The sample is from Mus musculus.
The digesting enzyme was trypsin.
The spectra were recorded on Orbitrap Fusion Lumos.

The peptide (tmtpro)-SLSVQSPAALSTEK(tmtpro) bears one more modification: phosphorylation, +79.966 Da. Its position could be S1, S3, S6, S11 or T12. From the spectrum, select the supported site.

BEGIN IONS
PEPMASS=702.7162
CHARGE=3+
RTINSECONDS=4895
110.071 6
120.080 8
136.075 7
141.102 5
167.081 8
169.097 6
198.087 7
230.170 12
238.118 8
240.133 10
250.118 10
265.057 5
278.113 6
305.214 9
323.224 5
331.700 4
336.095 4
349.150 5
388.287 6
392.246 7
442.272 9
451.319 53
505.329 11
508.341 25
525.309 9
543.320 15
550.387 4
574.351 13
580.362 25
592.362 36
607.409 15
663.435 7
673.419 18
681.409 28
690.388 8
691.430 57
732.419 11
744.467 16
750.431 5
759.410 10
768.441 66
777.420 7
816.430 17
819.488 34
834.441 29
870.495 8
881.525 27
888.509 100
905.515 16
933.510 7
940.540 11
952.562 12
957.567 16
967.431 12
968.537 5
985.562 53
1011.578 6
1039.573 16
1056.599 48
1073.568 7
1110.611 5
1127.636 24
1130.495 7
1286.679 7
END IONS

Modified at S6: (tmtpro)-SLSVQS(ph)PAALSTEK(tmtpro). b3+ at 592.362, b4+ at 691.430 and b5+ at 819.488 can be matched with the modification on S6, but not with it on S3. The evidence from b3+ at 592.362, b4+ at 691.430 and b5+ at 819.488 fits S6 and not S1. A modification at S6 accounts for y4+ at 768.441, y5+ at 881.525 and y6+ at 952.562, whereas one at S11 does not.

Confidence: 0.99
Fragment matches: y1+ at 451.319, y2+ at 580.362, y3+ at 681.409, y4+ at 768.441, y5+ at 881.525, y6+ at 952.562, b1+ at 392.246, b2+ at 505.329, b3+ at 592.362, b4+ at 691.430, b5+ at 819.488, y4-H2O+ at 750.431, b3-H2O+ at 574.351, b4-H2O+ at 673.419, b6-H3PO4+ at 888.509, b7-H3PO4+ at 985.562, b8-H3PO4+ at 1056.599, b9-H3PO4+ at 1127.636, a4+ at 663.435, internal PA-CO at 141.102, internal PA at 169.097, internal PAA at 240.133, internal S(ph)P at 265.057, internal S(ph)PA at 336.095, tag ion at 305.214